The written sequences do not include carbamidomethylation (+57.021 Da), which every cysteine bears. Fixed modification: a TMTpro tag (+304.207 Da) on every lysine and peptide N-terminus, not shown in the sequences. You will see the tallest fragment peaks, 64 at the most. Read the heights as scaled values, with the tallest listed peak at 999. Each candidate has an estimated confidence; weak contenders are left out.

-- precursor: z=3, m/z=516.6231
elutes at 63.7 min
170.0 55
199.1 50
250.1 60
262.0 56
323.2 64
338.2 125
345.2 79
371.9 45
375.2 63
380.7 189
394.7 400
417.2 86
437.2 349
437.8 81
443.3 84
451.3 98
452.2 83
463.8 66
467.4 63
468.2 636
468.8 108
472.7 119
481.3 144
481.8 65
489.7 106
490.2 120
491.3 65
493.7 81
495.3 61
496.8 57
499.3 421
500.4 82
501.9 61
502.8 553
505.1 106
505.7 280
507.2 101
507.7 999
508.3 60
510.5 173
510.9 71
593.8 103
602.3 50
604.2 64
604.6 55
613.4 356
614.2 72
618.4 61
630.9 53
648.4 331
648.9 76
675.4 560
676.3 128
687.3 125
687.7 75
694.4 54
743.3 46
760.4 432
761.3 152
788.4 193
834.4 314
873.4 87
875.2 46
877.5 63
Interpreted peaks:
345.2  y3 +GIR
499.3  y5 +PG
250.1  y5 2+
613.4  y6 +N
760.4  y7 +M(+15.99)
380.7  y7 2+
873.4  y8 +L
437.2  y8 2+
472.7  y9 2+ +A
604.2  b3 +ADL
675.4  b4 +A
338.2  b4 2+
788.4  b5 +L
394.7  b5 2+
468.2  b6 2+ +M(+15.99)
630.9  b10 2+
687.3  b11 2+ +I
481.3  y5-H2O
500.4  y5 13C
614.2  y6 13C
676.3  b4 13C
761.3  y7 13C
Candidate sequences:
1) ADLALM(+15.99)NPGGIR | firm, 99%
Theoretical neutral mass: 1546.8462 Da | Bonds covered: 8 of 11 | From protein: 5'-nucleotidase (KY5_3801c, A0A291QAT5) | Position in protein: 444-455

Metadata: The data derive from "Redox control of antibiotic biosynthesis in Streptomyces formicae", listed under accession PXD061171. Species of origin: Streptomyces formicae. Sample conditions: material: whole-cell biomass; medium: SFM agar; time: 5 days growth. For digestion, trypsin was used. Run on Orbitrap Eclipse, fragmented with CID. Fragment tolerance: 0.5 m/z.